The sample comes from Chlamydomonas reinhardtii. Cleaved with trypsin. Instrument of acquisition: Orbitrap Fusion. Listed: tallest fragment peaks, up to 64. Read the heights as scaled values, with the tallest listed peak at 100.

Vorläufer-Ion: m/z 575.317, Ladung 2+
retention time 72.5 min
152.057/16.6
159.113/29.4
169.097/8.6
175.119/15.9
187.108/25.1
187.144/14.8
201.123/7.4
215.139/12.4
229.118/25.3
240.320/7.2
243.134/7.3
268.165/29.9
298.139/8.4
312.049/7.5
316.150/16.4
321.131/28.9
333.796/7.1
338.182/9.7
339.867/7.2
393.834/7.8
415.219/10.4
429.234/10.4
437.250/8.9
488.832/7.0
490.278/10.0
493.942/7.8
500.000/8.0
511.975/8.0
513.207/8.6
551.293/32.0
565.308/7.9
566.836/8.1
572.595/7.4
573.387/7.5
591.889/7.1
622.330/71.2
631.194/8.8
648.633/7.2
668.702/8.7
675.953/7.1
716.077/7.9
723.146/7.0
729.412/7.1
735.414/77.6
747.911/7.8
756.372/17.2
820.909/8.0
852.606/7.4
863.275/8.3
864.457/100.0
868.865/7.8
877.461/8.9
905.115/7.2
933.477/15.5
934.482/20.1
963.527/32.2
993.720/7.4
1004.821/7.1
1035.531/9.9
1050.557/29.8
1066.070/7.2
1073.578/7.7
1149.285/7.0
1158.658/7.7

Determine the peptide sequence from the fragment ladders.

Precursor at m/z 575.317 and 2+, hence neutral mass 1148.619 Da.

y ions, from the C-terminus, starting at water plus a proton (19.018):
y1 175.119: +156.101 = R
y2 338.182: +163.063 = Y
y3 437.250: +99.068 = V
y4 551.293: +114.043 = N
y5 622.330: +71.037 = A
y6 735.414: +113.084 = L/I
y7 864.457: +129.043 = E
y8 963.527: +99.070 = V
y9 1050.557: +87.030 = S
Remaining mass between the last y ion and MH+: 99.07 = V

Stepping through the b ions from the N-terminus, beginning from a proton (1.007):
b2 187.108: +186.101 = a gap that could be S + V
b4 415.219: +228.111 = a gap that could be D + L/I, or E + V, or M + P

We match the spectrum to VSVELANVYR, calculated mass 1148.619 Da. The mass differences alone cannot distinguish L from I.

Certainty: firm
Ion assignments:
175.119,y1
338.182,y2
437.250,y3
551.293,y4
622.330,y5
735.414,y6
864.457,y7
963.527,y8
1050.557,y9
187.108,b2
415.219,b4
169.097,b2-H2O
268.165,b3-H2O
159.113,a2
201.123,int(VE-CO)
215.139,int(EL-CO)
229.118,int(VE)
243.134,int(EL)
298.139,int(SVE-H2O)
316.150,int(SVE)
429.234,int(SVEL)